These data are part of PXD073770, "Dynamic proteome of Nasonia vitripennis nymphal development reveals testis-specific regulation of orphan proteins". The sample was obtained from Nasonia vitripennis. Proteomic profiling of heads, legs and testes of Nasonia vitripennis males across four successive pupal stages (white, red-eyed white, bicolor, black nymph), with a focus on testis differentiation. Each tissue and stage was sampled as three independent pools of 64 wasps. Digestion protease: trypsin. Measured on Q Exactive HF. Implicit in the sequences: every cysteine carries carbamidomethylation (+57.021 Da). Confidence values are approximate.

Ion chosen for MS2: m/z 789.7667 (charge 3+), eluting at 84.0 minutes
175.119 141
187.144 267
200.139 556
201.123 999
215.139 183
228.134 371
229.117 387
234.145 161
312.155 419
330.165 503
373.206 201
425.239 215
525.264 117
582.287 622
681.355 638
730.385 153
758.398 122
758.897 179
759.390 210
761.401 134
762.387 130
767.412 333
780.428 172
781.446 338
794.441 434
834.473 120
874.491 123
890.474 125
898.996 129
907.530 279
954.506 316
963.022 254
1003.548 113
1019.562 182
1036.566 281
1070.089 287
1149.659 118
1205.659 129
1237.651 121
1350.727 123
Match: DITIQEFKDKLELLVGYQSK
Confidence: 0.99
Runners-up: -
Chemical formula: C108H175N25O34
Monoisotopic mass: 2366.2733 Da
Precursor mass error: +2.1 ppm
Explained intensity: 67%
Backbone bonds with an ion: 14 of 19
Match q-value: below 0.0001
Source protein: CAP-Gly domain-containing protein (100115947, A0A7M7GDJ0)
Location: 33-52
Species: Nasonia vitripennis
Neutral mass: 2366.278 Da
Assigned peaks:
175.119 141 unknown
187.144 267 int(IT-CO)
200.139 556 unknown
201.123 999 a2
215.139 183 int(IT)
228.134 371 unknown
229.117 387 b2
234.145 161 y2
312.155 419 b3-H2O
330.165 503 b3
373.206 201 unknown
425.239 215 b4-H2O
525.264 117 y4
582.287 622 y5
681.355 638 y6
730.385 153 unknown
758.398 122 unknown
758.897 179 unknown
759.390 210 unknown
761.401 134 unknown
762.387 130 unknown
767.412 333 unknown
780.428 172 unknown
781.446 338 unknown
794.441 434 y7
834.473 120 y14++
874.491 123 unknown
890.474 125 y15-NH3++
898.996 129 y15++
907.530 279 y8
954.506 316 y16-NH3++
963.022 254 y16++
1003.548 113 b17++
1019.562 182 y17++
1036.566 281 y9
1070.089 287 y18++
1149.659 118 y10
1205.659 129 unknown
1237.651 121 unknown
1350.727 123 unknown